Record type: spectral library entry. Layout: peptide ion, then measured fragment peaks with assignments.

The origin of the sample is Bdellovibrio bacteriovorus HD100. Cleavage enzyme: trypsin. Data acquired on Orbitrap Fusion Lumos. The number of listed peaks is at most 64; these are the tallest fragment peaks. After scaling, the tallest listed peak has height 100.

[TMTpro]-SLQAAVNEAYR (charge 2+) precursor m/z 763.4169
* 1368.699=100
* 1364.688=39
* 1370.705=22
* 226.816=14
* 409.217=10 <y3>
* 1396.691=9
* 775.462=9 <b5>
* 874.531=9 <b6>
* 893.445=7 <y8>
* 633.391=7 <b3>
* 392.245=7 <b1>
* 704.423=6 <b4>
* 1296.659=6
* 175.119=6 <y1>
* 305.213=6 <intact tag>
* 226.832=6
* 1021.503=6 <y9>
* 559.309=6
* 1351.675=6
* 947.507=5
* 1134.587=5 <y10>
* 388.234=5
* 1350.678=5
* 451.319=5
* 822.409=4 <y7>
* 505.327=4 <b2>
* 352.716=4
* 230.169=4
* 1293.643=4
* 1221.614=4
* 321.154=4 <y2-NH3>
* 754.410=4 <precursor-H2O²⁺>
* 754.902=3 <precursor-NH3²⁺>
* 233.180=3
* 338.181=3 <y2>
* 609.388=3
* 652.299=3 <y5>
* 437.772=3
* 1117.610=2 <b8>
* 635.278=2 <y5-NH3>
* 795.453=2
* 680.424=2
* 522.353=2
* 876.467=2
* 466.757=2
* 745.460=2
* 1188.660=2 <b9>
* 1004.469=2 <y9-NH3>
* 429.738=2
* 751.372=2 <y6>
* 421.216=2
* 859.381=2
* 1087.668=2
* 1067.025=2
* 988.558=1
* 364.249=1 <a1>
* 605.395=1 <a3>
* 477.089=1
* 530.262=1
* 515.192=1
* 433.273=1
* 202.703=1
Estimated confidence: 0.99

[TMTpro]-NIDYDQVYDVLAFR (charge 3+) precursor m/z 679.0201
* 647.367=100 <b3>
* 883.465=88 <y7>
* 605.376=45 <y5>
* 136.075=41 <Imm-Y>
* 720.403=36 <y6>
* 925.457=35 <b5>
* 419.257=33 <b1>
* 532.340=31 <b2>
* 1053.515=30 <b6>
* 279.097=26 <DY internal>
* 982.535=26 <y8>
* 810.431=24 <b4>
* 226.827=19
* 506.308=18 <y4>
* 393.224=16 <y3>
* 324.188=11
* 378.165=11 <VYD internal>
* 244.092=10 <DQ internal>
* 251.102=9 <DY-CO internal>
* 175.119=8 <y1>
* 322.186=7 <y2>
* 1093.565=7 <y9-NH3>
* 940.993=7
* 999.577=7
* 305.160=6 <y2-NH3>
* 504.345=6 <a2>
* 646.366=5
* 394.125=5 <DYD internal>
* 376.197=5 <y3-NH3>
* 1110.598=5 <y9>
* 782.436=4 <a4>
* 1152.587=4 <b7>
* 407.155=4 <YDQ internal>
* 226.811=4
* 630.342=4 <b3-NH3>
* 803.390=4
* 1025.529=4
* 938.987=4
* 1225.628=4 <y10>
* 451.320=3
* 489.197=3
* 1725.864=3
* 399.224=3 <DVLA internal>
* 405.719=3
* 328.186=3 <DVL internal>
* 230.170=3
* 760.450=3
* 546.355=3
* 942.484=3
* 531.340=3
* 1045.516=3
* 703.374=3 <y6-NH3>
* 304.129=3
* 298.139=3
* 865.452=3 <y7-H2O>
* 673.375=2
* 562.290=2
* 640.324=2
* 576.797=2
* 575.387=2
* 229.118=2 <ID internal>
* 417.212=2
* 1035.499=2 <b6-H2O>
* 475.319=2
Estimated confidence: 0.99

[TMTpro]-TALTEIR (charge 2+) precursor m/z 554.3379
* 947.538=100
* 946.533=62
* 950.543=61
* 288.203=54 <y2>
* 952.551=42
* 951.471=38
* 820.473=30 <b5>
* 175.119=29 <y1>
* 226.825=19
* 953.570=17
* 590.382=15 <b3>
* 691.430=14 <b4>
* 477.298=12 <b2>
* 635.331=11
* 948.469=10
* 271.176=9 <y2-NH3>
* 929.511=9
* 673.420=8 <b4-H2O>
* 406.261=8 <b1>
* 702.414=6 <y6>
* 532.324=6
* 802.462=6 <b5-H2O>
* 878.505=5
* 474.283=5
* 357.066=5
* 792.477=5 <a5>
* 821.399=5
* 545.332=4 <precursor-H2O²⁺>
* 875.497=4
* 337.213=4
* 230.170=4
* 355.070=4
* 518.294=3 <y4>
* 305.214=3 <intact tag>
* 451.321=3
* 301.060=3
* 634.330=3
* 647.404=3
* 631.376=2 <y5>
* 776.442=2
* 299.061=2
* 793.416=2
* 562.388=2 <a3>
* 663.439=2 <a4>
* 231.097=2
* 215.139=2
* 233.180=2
* 457.255=2
* 361.027=2
* 417.247=2 <y3>
* 397.208=2
* 661.458=2
* 362.235=2
* 382.208=2
* 226.810=2
* 886.506=1
* 430.248=1
* 772.425=1
* 748.448=1
* 415.218=1 <ALTE internal>
* 607.335=1
* 659.339=1
* 449.305=1 <a2>
* 506.287=1
Estimated confidence: 0.90
Other possibilities: [TMTpro]-TAITELR (confidence 0.10)

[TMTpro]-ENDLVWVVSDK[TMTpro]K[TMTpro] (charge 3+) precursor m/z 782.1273
* 875.478=100 <b5>
* 663.326=83 <b3>
* 776.407=68 <b4>
* 667.341=68
* 1092.623=63
* 1094.627=54
* 226.830=48
* 226.814=45
* 451.320=41 <y1>
* 1085.691=34 <y4>
* 442.315=31 <y2²⁺>
* 1061.558=30 <b6>
* 230.170=28
* 1092.121=27
* 1184.750=26 <y5>
* 1469.893=24 <y7>
* 434.257=23 <b1>
* 1160.622=22 <b7>
* 305.214=22 <intact tag>
* 735.453=22 <y7²⁺>
* 676.369=21
* 543.344=20 <y4²⁺>
* 666.337=17
* 233.181=15
* 723.486=15
* 2030.115=14
* 883.625=14 <y2>
* 765.341=13
* 1259.697=13 <b8>
* 847.484=13 <a5>
* 1309.765=13
* 662.377=12
* 1283.824=12 <y6>
* 2023.100=11
* 2034.140=11
* 388.288=11
* 1408.789=10
* 1462.762=10 <b10 13C>
* 358.135=10
* 592.881=10 <y5²⁺>
* 925.543=9
* 998.649=9 <y3>
* 924.548=9
* 841.528=8 <y9²⁺>
* 931.564=8
* 928.560=8
* 1461.754=8 <b10>
* 531.284=8
* 548.298=8 <b2>
* 957.046=7
* 408.215=7
* 650.318=7
* 521.778=7
* 1569.981=7
* 1128.707=6
* 1123.692=6
* 956.067=6 <y11²⁺>
* 642.412=6 <y6²⁺>
* 522.356=6
* 1122.685=6
* 2007.092=6
* 687.346=6
* 1308.776=6
* 1126.691=5
Estimated confidence: 0.99